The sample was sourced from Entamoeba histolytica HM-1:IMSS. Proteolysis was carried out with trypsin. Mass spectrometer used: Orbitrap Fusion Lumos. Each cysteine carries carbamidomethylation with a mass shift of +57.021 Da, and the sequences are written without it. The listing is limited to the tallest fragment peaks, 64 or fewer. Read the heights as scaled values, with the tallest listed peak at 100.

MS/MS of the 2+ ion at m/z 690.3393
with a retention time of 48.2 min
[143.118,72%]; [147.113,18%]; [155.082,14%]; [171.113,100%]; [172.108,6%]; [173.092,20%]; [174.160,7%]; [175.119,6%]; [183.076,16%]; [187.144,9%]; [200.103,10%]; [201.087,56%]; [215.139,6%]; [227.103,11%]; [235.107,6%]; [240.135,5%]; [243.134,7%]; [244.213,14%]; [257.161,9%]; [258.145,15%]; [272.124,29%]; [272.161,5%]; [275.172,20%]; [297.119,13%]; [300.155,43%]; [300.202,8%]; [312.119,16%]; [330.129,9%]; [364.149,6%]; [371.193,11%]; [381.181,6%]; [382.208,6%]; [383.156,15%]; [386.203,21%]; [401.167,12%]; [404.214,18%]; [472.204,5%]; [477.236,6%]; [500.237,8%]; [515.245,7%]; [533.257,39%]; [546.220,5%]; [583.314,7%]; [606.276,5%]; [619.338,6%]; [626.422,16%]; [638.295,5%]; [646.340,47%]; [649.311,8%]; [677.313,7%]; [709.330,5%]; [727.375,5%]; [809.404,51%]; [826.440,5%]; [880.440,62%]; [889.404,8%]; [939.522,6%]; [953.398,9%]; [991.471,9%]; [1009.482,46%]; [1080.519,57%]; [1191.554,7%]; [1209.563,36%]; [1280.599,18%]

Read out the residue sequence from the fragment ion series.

Precursor m/z = 690.3393, charge = 2+, neutral mass = 1378.664 Da.

y series from the C-terminal end, starting value H2O + H+ (19.018):
y1 147.113: +128.095 = K
y2 275.172: +128.059 = Q
y3 404.214: +129.042 = E
y4 533.257: +129.043 = E
y5 646.340: +113.083 = L/I
y6 809.404: +163.064 = Y
y7 880.440: +71.036 = A
y8 1009.482: +129.042 = E
y9 1080.519: +71.037 = A
y10 1209.563: +129.044 = E
y11 1280.599: +71.036 = A
The gap from the last y ion to the whole peptide (MH+) is 99.07, which corresponds to V

Reading the b ions from the N-terminus, with a proton (1.007) as the start:
b2 171.113: +170.106 = a gap that may be A + V, or G + L/I (this step gives no order)
b3 300.155: +129.042 = E
b4 371.193: +71.038 = A
b5 500.237: +129.044 = E

The peptide in the match is VAEAEAYLEEQK, at 1378.662 Da by calculation. The ladders do not distinguish L from I.

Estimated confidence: very strong, 99%
Identified fragments:
y1	147.11
y2	275.17
y3	404.21
y4	533.26
y5	646.34
y6	809.40
y7	880.44
y8	1009.48
y9	1080.52
y10	1209.56
y11	1280.60
b2	171.11
b3	300.16
b4	371.19
b5	500.24
y2-H2O	257.16
y2-NH3	258.15
y3-H2O	386.20
y4-H2O	515.25
y8-H2O	991.47
y10-H2O	1191.55
a2	143.12
a3	272.16
internal AE-CO	173.09
internal AE-H2O	183.08
internal AE	201.09
internal LE-CO	215.14
internal AY	235.11
internal LE	243.13
internal AEA	272.12
internal EAE-H2O	312.12
internal EAE	330.13
internal EAY	364.15
internal AEAE	401.17
internal EAYL	477.24
Apparently also in the isolation window: QANIDEAAWM(+15.99)SK (2+, m/z 690.32): b2 200.10, y3 381.18, y5 638.30, y6 709.33, y8 953.40